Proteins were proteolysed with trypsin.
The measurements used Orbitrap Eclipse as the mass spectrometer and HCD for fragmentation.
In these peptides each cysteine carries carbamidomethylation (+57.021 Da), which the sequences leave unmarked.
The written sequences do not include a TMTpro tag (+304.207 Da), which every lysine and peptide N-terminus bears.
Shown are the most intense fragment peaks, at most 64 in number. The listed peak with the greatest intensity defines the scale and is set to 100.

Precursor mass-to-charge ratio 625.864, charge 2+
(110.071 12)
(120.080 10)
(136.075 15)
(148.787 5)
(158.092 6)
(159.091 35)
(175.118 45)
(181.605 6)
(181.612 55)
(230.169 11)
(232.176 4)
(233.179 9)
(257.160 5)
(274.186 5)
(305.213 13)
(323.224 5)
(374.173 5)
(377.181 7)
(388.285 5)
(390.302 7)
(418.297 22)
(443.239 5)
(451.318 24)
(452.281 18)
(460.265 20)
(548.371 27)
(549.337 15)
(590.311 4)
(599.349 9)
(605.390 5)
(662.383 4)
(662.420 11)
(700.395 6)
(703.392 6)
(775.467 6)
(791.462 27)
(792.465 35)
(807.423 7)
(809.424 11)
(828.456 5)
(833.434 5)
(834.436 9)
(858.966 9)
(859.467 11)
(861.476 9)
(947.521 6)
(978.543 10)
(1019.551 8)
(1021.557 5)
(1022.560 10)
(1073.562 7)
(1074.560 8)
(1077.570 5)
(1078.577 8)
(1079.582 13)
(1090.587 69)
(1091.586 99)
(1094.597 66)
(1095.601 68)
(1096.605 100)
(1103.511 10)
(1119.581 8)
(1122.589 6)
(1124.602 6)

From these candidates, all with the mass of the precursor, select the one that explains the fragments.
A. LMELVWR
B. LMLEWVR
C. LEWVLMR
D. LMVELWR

It's B: LMLEWVR.

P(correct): 0.99
Fragment annotation: y1-NH3 158.092 | immonium W 159.091 | y1 175.118 | y2-NH3 257.160 | y2 274.186 | cleaved tag 305.213 | a1 390.302 | b1 418.297 | y3-NH3 443.239 | y3 460.265 | b2 549.337 | b3 662.420 | b4 791.462 | y6 833.434